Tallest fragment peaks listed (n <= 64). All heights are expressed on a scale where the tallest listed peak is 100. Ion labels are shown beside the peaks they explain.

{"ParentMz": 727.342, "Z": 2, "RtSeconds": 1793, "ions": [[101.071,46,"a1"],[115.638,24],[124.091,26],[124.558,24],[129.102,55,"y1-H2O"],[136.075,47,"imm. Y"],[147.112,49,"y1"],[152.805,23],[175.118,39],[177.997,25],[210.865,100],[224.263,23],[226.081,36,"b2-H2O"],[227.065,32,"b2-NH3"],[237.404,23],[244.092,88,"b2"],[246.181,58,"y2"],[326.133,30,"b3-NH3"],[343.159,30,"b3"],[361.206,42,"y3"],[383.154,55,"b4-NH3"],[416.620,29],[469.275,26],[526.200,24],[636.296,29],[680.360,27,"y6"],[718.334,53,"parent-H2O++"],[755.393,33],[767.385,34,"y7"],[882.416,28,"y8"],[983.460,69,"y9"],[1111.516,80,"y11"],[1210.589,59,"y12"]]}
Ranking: {"QDVGATDSGYVDVK": "99%"}
Monoisotopic mass: 1452.6733 Da
Cleavages seen: 9 of 13
Protein: Cathepsin L1-like (LOC116305713, A0A6P8J027)
Location: 216-229
Residues the ladder does not order: Q1-D2, G4-A5, G9-V11

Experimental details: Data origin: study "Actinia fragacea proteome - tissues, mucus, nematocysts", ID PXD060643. Species: Actinia fragacea. The proteins had been digested by trypsin. Mass spectrometer Q Exactive HF, fragmentation HCD.